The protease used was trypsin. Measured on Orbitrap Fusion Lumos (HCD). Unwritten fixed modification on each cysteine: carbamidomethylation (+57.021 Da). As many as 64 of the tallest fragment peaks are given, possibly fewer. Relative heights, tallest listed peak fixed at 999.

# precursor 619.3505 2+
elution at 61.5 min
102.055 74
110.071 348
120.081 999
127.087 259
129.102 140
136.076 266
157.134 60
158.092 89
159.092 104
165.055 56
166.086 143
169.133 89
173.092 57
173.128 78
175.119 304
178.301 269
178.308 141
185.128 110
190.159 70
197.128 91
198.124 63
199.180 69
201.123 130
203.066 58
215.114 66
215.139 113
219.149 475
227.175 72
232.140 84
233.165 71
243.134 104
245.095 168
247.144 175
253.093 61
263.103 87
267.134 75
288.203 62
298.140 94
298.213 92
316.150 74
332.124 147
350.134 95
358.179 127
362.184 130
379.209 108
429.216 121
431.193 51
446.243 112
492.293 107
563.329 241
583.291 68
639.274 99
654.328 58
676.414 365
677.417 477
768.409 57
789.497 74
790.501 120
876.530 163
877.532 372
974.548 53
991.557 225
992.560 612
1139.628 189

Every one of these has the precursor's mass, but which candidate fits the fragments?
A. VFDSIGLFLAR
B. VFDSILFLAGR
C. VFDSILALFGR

Answer: C
b and y ions that find a matching peak: 7 for A, 8 for B and 10 for C.

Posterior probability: 99%
Fragment ions: imm(F) at 120.081 | y_1-17 at 158.092 | y_1 at 175.119 | y_2-17 at 215.114 | a_2 at 219.149 | y_2 at 232.140 | b_2 at 247.144 | internal DSI-18 at 298.140 | internal ILA at 298.213 | internal DSI at 316.150 | internal FDS-18 at 332.124 | internal FDS at 350.134 | y_3-17 at 362.184 | y_3 at 379.209 | b_4-18 at 431.193 | y_4 at 492.293 | y_5 at 563.329 | y_6 at 676.414 | y_7 at 789.497 | y_8 at 876.530 | y_9 at 991.557